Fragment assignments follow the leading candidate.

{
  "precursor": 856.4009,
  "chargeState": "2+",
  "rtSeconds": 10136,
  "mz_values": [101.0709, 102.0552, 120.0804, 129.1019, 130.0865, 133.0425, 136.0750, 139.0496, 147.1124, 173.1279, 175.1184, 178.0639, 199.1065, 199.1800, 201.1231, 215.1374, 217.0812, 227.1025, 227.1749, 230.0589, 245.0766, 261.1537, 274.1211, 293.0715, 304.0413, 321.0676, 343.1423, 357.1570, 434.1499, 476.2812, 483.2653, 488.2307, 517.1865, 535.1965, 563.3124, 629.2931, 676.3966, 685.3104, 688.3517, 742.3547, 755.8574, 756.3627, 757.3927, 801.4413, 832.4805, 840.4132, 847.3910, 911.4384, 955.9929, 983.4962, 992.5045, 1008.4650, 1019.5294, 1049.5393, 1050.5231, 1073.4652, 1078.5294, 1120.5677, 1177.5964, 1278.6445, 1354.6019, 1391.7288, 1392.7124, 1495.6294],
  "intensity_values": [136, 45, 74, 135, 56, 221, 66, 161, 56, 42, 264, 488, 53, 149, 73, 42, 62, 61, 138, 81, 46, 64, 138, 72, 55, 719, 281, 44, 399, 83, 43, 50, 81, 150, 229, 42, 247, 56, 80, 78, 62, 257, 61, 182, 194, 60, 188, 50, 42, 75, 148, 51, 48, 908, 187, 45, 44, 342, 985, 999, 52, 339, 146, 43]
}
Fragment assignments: 175.12 (y1 +R), 476.28 (y4 +STL), 563.31 (y5 +S), 676.40 (y6 +L), 832.48 (y8 +GV), 1049.54 (y10 +GC[Carbamidomethyl]), 1120.57 (y11 +A), 1177.60 (y12 +G), 1278.64 (y13 +T), 1391.73 (y14 +L), 321.07 (b2 +C[Carbamidomethyl]C[Carbamidomethyl]), 434.15 (b3 +L), 535.20 (b4 +T), 517.19 (b4-H2O), 133.04 (a1), 293.07 (a2), 847.39 (precursor-H2O^2+), 173.13 (int(LS-CO)), 201.12 (int(LS)), 215.14 (int(LT)), 274.12 (int(C[Carbamidomethyl]L))
Candidate sequences: {"C[Carbamidomethyl]C[Carbamidomethyl]LTGAGC[Carbamidomethyl]GVLSSTLR": "99%"}
Monoisotopic mass: 1710.7851 Da; Precursor mass error: +1.2 ppm; Bonds covered: 10 of 15; Taxon: Homo sapiens; Observed mass: 1710.787 Da; Order not shown by the fragments: G7-C8, G9-V10, S13-L15

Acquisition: The specimen is from Homo sapiens. The data were collected using HCD fragmentation.